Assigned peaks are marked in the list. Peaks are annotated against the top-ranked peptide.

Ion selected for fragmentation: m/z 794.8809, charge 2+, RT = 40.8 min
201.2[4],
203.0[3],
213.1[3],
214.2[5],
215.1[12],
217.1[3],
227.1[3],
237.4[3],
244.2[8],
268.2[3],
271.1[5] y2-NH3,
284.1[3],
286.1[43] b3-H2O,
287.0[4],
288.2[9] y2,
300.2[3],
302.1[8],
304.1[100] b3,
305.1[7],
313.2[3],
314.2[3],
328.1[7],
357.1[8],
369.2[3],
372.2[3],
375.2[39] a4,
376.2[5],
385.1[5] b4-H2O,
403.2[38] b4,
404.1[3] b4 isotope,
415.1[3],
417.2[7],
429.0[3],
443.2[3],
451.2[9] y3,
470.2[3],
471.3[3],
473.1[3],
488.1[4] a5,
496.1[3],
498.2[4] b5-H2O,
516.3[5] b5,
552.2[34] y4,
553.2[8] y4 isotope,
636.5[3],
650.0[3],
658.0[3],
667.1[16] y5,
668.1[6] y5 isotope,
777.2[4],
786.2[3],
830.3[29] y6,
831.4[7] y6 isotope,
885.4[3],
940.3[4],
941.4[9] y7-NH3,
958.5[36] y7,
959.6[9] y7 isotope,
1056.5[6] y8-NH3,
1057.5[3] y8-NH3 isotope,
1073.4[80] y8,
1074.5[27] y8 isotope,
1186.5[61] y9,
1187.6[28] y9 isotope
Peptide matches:
- TSDVIDQYDTYIR, probability 0.99
Calculated mass: 1587.7417 Da
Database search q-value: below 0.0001
Observed mass: 1587.747 Da

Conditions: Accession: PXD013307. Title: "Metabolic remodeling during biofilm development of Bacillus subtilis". The sample under study is from Bacillus subtilis subsp. subtilis NCIB 3610 = ATCC 6051 = DSM 10. The digest was prepared with trypsin. The experiment used HCD for fragmentation. MS2 resolution: low (0.5 m/z tolerance).